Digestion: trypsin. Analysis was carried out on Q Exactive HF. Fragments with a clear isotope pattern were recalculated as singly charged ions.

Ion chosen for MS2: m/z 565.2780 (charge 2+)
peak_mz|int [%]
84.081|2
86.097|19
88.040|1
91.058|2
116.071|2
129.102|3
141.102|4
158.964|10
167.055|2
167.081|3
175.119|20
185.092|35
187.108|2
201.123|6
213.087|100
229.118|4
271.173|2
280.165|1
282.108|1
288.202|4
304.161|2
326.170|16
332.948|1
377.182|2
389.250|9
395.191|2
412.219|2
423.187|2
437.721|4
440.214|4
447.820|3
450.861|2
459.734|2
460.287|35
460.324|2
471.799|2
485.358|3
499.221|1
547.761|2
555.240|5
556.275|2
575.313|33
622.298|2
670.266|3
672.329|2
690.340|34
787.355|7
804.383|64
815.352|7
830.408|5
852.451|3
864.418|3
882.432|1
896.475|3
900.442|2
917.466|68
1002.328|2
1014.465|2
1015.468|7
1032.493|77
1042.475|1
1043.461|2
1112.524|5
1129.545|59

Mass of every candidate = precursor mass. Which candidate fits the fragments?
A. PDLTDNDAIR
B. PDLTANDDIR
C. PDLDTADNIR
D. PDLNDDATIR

D, namely PDLNDDATIR. A count of matched b and y ions gives 7 for A, 7 for B, 7 for C and 14 for D.

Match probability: 99%
Peaks accounted for: 86.097 (immonium L/I), 88.040 (immonium D), 175.119 (y1), 185.092 (a2), 201.123 (internal DL-CO), 213.087 (b2), 229.118 (internal DL), 271.173 (y2-NH3), 288.202 (y2), 326.170 (b3), 389.250 (y3), 412.219 (a4), 423.187 (b4-NH3), 440.214 (b4), 460.287 (y4), 555.240 (b5), 556.275 (precursor-H2O^2), 575.313 (y5), 670.266 (b6), 672.329 (y6-H2O), 690.340 (y6), 787.355 (y7-NH3), 804.383 (y7), 900.442 (y8-NH3), 917.466 (y8), 1015.468 (y9-NH3), 1032.493 (y9), 1129.545 (precursor)